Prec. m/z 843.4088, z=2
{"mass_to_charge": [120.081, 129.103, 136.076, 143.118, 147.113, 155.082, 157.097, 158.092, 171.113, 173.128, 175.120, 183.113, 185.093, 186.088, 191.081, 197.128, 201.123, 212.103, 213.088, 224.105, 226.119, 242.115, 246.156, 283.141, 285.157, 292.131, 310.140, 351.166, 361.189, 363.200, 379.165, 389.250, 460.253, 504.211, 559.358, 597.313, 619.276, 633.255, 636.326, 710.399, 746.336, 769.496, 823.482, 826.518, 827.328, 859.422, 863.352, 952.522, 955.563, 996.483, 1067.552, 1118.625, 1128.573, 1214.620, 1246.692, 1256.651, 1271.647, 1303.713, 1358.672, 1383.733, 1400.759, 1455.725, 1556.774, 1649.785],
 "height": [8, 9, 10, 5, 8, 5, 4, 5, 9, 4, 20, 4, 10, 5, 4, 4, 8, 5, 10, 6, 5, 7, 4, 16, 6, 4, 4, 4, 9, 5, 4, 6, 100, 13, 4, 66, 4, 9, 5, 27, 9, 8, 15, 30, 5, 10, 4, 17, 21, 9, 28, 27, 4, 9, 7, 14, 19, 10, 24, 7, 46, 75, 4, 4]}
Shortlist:
- (ac)-STPSGFDELIHPSTR: 99%
PTMs: acetylation on the N-terminus
Calculated mass: 1684.8057 Da
Error: -1.6 ppm
Explained intensity: 59%
Cleavages seen: 13 of 14
Precursor neutral mass: 1684.803 Da
Order not shown by the fragments: S13-T14
Fragment ions:
460.253: y4
1455.725: y13
597.313: y5
1067.552: y9
710.399: y6
1358.672: y12
175.120: y1
1271.647: y11
952.522: y8
823.482: y7
504.211: PSGFD internal
213.088: b2-18
185.093: PS internal
1214.620: y10
633.255: PSGFDE internal
120.081: F immonium
242.115: PSG internal
224.105: PSG-18 internal
636.326: y11(2+)
363.200: y3
158.092: y1-17
863.352: b8
1556.774: y14
157.097: PS-28 internal
619.276: b6
310.140: b3-18
292.131: SGF internal

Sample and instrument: Sample species: Streptomyces rimosus subsp. rimosus. Enzyme: trypsin. The data come from Q Exactive HF. The software merged each recognised isotope cluster into one peak at charge 1.